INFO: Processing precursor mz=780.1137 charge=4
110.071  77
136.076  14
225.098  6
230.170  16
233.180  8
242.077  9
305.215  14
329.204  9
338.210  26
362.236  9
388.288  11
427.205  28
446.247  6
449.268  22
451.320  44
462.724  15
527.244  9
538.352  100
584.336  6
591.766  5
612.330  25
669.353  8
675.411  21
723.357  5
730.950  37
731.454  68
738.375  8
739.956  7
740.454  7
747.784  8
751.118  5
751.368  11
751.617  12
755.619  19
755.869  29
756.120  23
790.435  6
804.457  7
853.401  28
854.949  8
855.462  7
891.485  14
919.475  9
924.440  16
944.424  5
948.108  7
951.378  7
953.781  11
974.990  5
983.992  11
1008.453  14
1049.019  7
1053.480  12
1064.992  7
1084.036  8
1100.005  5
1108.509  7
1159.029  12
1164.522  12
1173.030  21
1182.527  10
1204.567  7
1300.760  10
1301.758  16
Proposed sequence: [TMTpro]-GSYGS[Phospho]DAEEEEYRQQLSEHSK[TMTpro] - 99%
Modified residues: a TMTpro tag on the N-terminus, phosphorylation on S5 and a TMTpro tag on K21; Chemical formula: C116[13C]14H200N31[15N]4O51P; Bonds covered: 14 of 20; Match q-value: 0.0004; Protein match: Tight junction protein 2 (TJP2, Q9UDY2); Location: 1155-1175; Protein's organism: Homo sapiens; Measured neutral mass: 3116.426 Da; Order not shown by the fragments: S5-D6, A7-E8, Y12-L16
Ion assignments: 451.32 = y1 | 538.35 = y2 | 675.41 = y3 | 338.21 = y3^2 | 804.46 = y4 | 891.49 = y5 | 446.25 = y5^2 | 790.44 = y10^2 | 854.95 = y11^2 | 919.48 = y12^2 | 983.99 = y13^2 | 1084.04 = y15^2 | 362.24 = b1 | 449.27 = b2 | 612.33 = b3 | 669.35 = b4 | 951.38 = b6 | 329.20 = y3-H2O^2 | 974.99 = y13-H2O^2 | 1204.57 = y18-H3PO4^2 | 738.38 = b5-H3PO4 | 853.40 = b6-H3PO4 | 924.44 = b7-H3PO4 | 1053.48 = b8-H3PO4 | 1182.53 = b9-H3PO4 | 944.42 = b14-H3PO4^2 | 1008.45 = b15-H3PO4^2 | 1064.99 = b16-H3PO4^2 | 1108.51 = b17-H3PO4^2 | 1173.03 = b18-H3PO4^2 | 584.34 = a3 | 755.62 = precursor-H3PO4^4 | 225.10 = internal HS | 110.07 = immonium H | 136.08 = immonium Y | 305.22 = whole tag | 755.87 = precursor-H3PO4^4 iso1 | 756.12 = precursor-H3PO4^4 iso2

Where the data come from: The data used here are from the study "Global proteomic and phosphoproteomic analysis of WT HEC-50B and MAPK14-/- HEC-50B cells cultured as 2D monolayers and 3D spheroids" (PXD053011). Sample species: Homo sapiens. Recorded for this sample: strain: HEC-50B; material: cells; time: 12 days culture; extract: phosphopeptides (Fe-NTA enrichment); mixed conditions: wild type and MAPK14 knockout, 2D monolayer and 3D spheroid; fraction: 2. Digestion protease: trypsin. These are HCD spectra acquired on Orbitrap Exploris 480.